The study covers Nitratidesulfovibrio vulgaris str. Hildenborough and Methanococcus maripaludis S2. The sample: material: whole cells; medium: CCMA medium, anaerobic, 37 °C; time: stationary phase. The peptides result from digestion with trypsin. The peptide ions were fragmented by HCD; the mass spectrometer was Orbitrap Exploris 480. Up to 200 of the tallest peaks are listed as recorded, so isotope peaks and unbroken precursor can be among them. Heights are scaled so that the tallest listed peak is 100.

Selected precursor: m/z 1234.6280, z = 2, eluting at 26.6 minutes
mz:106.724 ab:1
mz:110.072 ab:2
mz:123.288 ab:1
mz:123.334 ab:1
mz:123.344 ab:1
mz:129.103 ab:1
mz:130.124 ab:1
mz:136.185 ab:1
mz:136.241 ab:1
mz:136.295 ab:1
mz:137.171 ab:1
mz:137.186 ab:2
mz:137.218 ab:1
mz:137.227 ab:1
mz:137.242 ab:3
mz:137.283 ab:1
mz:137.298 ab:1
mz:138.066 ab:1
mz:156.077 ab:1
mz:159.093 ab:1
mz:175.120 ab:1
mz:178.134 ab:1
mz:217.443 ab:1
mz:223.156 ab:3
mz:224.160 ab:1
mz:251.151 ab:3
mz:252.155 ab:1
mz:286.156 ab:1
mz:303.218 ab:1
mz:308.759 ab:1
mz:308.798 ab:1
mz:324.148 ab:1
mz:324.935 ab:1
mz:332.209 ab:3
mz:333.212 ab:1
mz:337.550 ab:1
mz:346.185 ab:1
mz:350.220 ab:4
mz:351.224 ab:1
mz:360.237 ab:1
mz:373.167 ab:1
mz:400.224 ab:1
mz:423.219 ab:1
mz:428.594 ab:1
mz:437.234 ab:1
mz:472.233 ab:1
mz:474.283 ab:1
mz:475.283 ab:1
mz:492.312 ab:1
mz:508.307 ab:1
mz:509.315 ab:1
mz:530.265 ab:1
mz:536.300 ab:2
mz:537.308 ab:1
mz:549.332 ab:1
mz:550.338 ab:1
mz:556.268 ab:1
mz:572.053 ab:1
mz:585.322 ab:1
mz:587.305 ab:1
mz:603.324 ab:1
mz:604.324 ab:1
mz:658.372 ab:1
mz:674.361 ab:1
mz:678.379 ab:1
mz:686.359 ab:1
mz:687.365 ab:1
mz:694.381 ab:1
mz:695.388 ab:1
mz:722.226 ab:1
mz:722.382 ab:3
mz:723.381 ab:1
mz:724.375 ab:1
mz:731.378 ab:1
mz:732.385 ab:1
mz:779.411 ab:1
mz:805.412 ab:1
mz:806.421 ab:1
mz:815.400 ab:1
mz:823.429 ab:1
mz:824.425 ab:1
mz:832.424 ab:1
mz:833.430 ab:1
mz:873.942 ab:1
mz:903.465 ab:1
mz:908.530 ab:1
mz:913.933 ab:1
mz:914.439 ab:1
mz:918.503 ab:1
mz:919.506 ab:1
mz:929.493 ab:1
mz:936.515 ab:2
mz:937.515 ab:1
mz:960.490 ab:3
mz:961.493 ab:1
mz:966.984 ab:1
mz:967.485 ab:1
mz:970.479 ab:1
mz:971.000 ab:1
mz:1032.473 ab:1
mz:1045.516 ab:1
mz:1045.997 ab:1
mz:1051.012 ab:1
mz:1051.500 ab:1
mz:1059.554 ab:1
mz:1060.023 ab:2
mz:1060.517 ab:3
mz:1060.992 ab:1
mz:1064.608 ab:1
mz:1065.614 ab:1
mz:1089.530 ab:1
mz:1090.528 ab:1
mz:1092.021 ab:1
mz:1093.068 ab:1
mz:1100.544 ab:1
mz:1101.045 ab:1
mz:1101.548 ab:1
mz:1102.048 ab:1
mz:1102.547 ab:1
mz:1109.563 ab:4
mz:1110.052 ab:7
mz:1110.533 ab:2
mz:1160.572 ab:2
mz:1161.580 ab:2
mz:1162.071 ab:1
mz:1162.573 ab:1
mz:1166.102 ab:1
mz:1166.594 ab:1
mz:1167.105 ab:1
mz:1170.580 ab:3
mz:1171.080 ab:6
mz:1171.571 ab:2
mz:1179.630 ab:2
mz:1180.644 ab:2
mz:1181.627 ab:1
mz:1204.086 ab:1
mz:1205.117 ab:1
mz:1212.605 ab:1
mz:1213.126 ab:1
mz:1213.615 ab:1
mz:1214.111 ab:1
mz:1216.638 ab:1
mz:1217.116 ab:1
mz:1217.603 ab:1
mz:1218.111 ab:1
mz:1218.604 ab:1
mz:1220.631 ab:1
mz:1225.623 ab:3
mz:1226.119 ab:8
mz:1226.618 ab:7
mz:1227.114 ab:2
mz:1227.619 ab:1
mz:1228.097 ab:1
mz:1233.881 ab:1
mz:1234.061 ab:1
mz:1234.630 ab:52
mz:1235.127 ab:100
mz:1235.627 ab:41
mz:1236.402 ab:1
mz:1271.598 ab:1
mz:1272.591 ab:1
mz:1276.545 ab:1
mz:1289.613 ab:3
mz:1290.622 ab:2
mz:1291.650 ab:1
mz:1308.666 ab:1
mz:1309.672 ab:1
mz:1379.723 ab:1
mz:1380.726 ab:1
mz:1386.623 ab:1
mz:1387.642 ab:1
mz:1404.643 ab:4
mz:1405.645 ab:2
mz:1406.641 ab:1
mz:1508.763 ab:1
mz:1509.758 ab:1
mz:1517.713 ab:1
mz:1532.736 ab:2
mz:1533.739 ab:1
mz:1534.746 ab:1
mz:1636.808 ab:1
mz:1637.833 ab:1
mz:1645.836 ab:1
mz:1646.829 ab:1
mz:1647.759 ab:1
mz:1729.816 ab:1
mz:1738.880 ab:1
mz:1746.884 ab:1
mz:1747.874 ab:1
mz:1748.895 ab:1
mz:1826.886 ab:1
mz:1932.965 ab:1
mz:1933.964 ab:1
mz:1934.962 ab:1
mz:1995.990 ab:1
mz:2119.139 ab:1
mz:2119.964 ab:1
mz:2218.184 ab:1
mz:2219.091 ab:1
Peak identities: 110.072 H immonium, 129.103 y1-H2O, 159.093 W immonium, 223.156 a2, 224.160 a2 isotope, 251.151 b2, 252.155 b2 isotope, 286.156 internal VW, 303.218 y2, 332.209 b3-H2O, 333.212 b3-H2O isotope, 350.220 b3, 351.224 b3 isotope, 360.237 y3, 373.167 internal WW, 472.233 internal VWW, 474.283 y4, 475.283 y4 isotope, 508.307 a4, 509.315 a4 isotope, 536.300 b4, 537.308 b4 isotope, 585.322 y5-H2O, 587.305 internal WWTL, 603.324 y5, 604.324 y5 isotope, 674.361 y6, 722.382 b5, 723.381 b5 isotope, 731.378 y7, 732.385 y7 isotope, 805.412 b6-H2O, 806.421 b6-H2O isotope, 815.400 y8-NH3, 823.429 b6, 832.424 y8, 833.430 y8 isotope, 873.942 y17^2, 903.465 y9, 918.503 b7-H2O, 919.506 b7-H2O isotope, 936.515 b7, 937.515 b7 isotope, 960.490 y10, 961.493 y10 isotope, 966.984 y18^2, 967.485 y18^2 isotope, 1045.997 b19-H2O^2, 1051.012 y19-H2O^2, 1051.500 y19-NH3^2, 1060.023 y19^2, 1060.517 y19^2 isotope, 1064.608 b8, 1065.614 b8 isotope, 1089.530 y11, 1090.528 y11 isotope, 1100.544 y20-H2O^2, 1101.045 y20-NH3^2, 1101.548 y20-NH3^2 isotope, 1102.048 y20-NH3^2 2nd isotope, 1102.547 y20-NH3^2 3rd isotope, 1109.563 y20^2, 1160.572 y12, 1161.580 b21^2, 1166.102 y21^2, 1166.594 y21^2 isotope, 1167.105 y21^2 2nd isotope, 1179.630 b9, 1225.623 precursor-H2O^2, 1226.119 precursor-NH3^2, 1226.618 precursor-NH3^2 isotope, 1227.114 precursor-NH3^2 2nd isotope, 1227.619 precursor-NH3^2 3rd isotope, 1234.630 precursor^2, 1235.127 precursor^2 isotope, 1235.627 precursor^2 2nd isotope, 1271.598 y13-H2O, 1272.591 y13-H2O isotope, 1289.613 y13, 1290.622 y13 isotope, 1291.650 b10-NH3, 1308.666 b10, 1309.672 b10 isotope, 1379.723 b11, 1380.726 b11 isotope, 1386.623 y14-H2O, 1387.642 y14-NH3, 1404.643 y14, 1405.645 y14 isotope, 1406.641 y14 2nd isotope, 1508.763 b12, 1509.758 b12 isotope, 1532.736 y15, 1533.739 y15 isotope, 1534.746 y15 2nd isotope, 1636.808 b14, 1645.836 y16, 1646.829 y16 isotope, 1729.816 y17-NH3, 1746.884 y17, 1747.874 y17 isotope, 1932.965 y18, 1933.964 y18 isotope, 1934.962 y18 2nd isotope
First choice: HIVWWTLKDEAEGATGAENGRK (99%)
Formula: C109H166N32O34
Monoisotopic mass: 2467.2244 Da
Mass error: +6.9 ppm
Intensity explained: 85%
Bond coverage: 21 of 21
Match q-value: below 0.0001
Species: Nitratidesulfovibrio vulgaris
Precursor neutral mass: 2467.241 Da